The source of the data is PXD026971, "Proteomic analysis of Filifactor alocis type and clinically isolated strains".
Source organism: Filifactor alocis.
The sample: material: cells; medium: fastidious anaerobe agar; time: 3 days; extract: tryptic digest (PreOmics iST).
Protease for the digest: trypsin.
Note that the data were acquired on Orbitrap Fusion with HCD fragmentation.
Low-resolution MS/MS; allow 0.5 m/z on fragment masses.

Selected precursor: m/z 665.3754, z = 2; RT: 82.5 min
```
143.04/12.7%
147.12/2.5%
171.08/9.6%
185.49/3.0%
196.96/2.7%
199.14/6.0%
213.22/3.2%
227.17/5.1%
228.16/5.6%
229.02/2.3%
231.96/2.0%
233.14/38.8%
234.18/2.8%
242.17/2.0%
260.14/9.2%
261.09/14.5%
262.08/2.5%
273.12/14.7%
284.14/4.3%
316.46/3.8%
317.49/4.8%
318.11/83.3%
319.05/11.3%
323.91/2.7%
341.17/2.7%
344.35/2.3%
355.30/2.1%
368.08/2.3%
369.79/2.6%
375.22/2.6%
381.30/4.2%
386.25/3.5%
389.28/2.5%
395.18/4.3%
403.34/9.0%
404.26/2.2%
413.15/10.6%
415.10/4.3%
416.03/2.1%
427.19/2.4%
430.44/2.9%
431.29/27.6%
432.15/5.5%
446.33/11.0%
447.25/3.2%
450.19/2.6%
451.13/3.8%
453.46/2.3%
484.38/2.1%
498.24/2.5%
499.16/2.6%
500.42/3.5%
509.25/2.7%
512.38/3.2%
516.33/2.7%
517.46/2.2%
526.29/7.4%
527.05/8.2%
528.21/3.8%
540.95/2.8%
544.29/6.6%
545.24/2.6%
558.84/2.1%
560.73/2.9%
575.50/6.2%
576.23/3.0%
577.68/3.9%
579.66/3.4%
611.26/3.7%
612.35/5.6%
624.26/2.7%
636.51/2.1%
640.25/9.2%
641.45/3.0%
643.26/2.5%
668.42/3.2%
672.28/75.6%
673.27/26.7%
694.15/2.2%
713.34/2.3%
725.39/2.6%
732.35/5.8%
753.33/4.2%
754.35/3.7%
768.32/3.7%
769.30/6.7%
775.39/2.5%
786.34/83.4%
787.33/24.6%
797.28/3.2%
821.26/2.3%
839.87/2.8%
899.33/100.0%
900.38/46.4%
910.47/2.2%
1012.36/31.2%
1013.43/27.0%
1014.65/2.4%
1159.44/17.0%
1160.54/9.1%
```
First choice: GLFIINPEGELK (very high)
Mods: none | Calculated mass: 1328.7340 Da | Bonds covered: 9 of 11 | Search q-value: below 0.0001 | Source protein: Antioxidant, AhpC/TSA family (HMPREF0389_00768, D6GPZ4) | Location: 128-139 | Observed mass: 1328.736 Da | Order taken from the database: G1-L2, P7-E8
Marked peaks: 143.04 a(2) | 147.12 y(1) | 171.08 b(2) | 242.17 y(2)-18 | 260.14 y(2) | 318.11 b(3) | 389.28 y(3) | 403.34 a(4) | 413.15 b(4)-18 | 431.29 b(4) | 432.15 b(4) iso1 | 446.33 y(4) | 447.25 y(4) iso1 | 516.33 a(5) | 526.29 b(5)-18 | 544.29 b(5) | 545.24 b(5) iso1 | 640.25 b(6)-18 | 672.28 y(6) | 673.27 y(6) iso1 | 768.32 y(7)-18 | 769.30 y(7)-17 | 786.34 y(7) | 787.33 y(7) iso1 | 899.33 y(8) | 900.38 y(8) iso1 | 1012.36 y(9) | 1159.44 y(10) | 1160.54 y(10) iso1